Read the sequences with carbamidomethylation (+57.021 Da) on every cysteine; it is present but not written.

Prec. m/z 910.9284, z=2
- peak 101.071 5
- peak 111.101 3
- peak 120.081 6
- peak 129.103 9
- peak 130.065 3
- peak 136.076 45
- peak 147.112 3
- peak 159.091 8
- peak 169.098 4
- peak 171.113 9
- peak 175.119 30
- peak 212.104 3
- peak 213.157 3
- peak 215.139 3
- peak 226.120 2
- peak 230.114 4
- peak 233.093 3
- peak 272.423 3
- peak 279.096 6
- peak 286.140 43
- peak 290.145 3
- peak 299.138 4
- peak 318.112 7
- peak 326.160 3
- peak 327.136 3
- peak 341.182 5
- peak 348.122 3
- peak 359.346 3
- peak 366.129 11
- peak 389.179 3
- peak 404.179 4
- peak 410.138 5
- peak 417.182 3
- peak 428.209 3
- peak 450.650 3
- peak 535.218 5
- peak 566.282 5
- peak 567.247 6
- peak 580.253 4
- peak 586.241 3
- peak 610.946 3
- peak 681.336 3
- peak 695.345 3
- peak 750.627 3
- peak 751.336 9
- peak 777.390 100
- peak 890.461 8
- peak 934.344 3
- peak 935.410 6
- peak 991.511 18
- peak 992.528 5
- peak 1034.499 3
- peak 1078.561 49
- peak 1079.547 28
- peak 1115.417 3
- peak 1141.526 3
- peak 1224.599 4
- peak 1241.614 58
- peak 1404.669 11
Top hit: VADMYYSTLPNYIDR (firm)
PTMs: none; Calculated monoisotopic mass: 1819.8451 Da; Precursor error: -1.6 ppm; Cleavages seen: 11 of 14; Order not fixed by the main ion series: V1-A2, N11-I13
Annotated peaks:
175.12  y(1)
290.15  y(2)
777.39  y(6)
890.46  y(7)
991.51  y(8)
1078.56  y(9)
1241.61  y(10)
1404.67  y(11)
171.11  b(2)
286.14  b(3)
417.18  b(4)
580.25  b(5)
1141.53  b(10)
1224.60  y(10)-NH3
212.10  internal PN
215.14  internal TL
299.14  internal YY-CO
318.11  internal ADM
327.14  internal YY
410.14  internal DMY
136.08  imm(Y)

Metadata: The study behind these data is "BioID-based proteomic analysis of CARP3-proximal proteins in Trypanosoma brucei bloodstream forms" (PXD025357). Organism of origin: Trypanosoma brucei. Experimental condition: material: cells; time: bloodstream form. Digestion protease: trypsin. Acquisition was done on Q Exactive. Peaks come from MaxQuant's processed lists, in which most multiply charged fragments are given as 1+.